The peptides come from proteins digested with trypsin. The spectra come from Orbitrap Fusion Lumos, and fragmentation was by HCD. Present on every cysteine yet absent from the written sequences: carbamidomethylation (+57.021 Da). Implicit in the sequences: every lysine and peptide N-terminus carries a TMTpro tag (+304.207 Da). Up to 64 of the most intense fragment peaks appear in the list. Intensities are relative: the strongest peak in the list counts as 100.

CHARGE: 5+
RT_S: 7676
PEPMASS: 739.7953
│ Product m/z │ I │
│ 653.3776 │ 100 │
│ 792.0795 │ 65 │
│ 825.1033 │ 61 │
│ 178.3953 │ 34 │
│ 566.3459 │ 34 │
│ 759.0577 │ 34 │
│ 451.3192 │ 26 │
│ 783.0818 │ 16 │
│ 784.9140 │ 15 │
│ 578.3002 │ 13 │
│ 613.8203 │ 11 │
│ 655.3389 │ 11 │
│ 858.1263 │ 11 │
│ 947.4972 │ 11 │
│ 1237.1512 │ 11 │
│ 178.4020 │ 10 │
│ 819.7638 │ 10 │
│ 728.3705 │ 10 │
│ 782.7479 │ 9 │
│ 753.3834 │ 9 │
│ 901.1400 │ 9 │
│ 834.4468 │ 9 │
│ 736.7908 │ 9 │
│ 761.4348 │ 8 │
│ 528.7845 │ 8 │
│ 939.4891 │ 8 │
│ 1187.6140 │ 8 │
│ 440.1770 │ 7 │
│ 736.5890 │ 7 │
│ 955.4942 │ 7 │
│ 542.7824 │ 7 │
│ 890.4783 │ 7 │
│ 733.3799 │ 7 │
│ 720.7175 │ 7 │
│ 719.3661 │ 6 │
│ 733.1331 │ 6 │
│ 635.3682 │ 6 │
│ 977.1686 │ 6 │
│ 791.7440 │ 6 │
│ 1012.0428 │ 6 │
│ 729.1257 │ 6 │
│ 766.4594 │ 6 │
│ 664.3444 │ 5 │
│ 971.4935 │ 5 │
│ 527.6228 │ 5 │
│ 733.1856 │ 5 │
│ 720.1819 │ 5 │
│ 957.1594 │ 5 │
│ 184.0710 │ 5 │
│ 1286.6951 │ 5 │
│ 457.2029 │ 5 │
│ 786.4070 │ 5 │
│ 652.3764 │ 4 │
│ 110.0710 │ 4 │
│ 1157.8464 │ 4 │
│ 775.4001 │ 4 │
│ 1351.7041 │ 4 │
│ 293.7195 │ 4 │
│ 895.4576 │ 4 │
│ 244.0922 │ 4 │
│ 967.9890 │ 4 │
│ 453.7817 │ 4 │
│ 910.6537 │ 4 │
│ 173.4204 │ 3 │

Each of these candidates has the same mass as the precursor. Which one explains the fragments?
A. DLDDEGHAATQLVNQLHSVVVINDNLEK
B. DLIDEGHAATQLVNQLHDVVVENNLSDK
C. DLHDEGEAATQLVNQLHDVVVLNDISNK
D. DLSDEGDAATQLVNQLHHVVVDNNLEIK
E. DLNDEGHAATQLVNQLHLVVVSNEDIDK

B, namely DLIDEGHAATQLVNQLHDVVVENNLSDK.

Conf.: 99%
Fragment matches:
imm H 110.0710
internal EN 244.0922
y1 451.3192
internal VENN 457.2029
b7^2 542.7824
y2 566.3459
b8^2 578.3002
b9^2 613.8203
y3-H2O 635.3682
y3 653.3776
b10-H2O^2 655.3389
b10^2 664.3444
b11-H2O^2 719.3661
b17^3 720.7175
b11^2 728.3705
b18^3 759.0577
b4 761.4348
y4 766.4594
b12^2 784.9140
b19^3 792.0795
b20^3 825.1033
b13^2 834.4468
b21^3 858.1263
b5 890.4783
b22^3 901.1400
b6 947.4972
b15^2 955.4942
b24^3 977.1686
b16^2 1012.0428
b19^2 1187.6140
b20^2 1237.1512
b21^2 1286.6951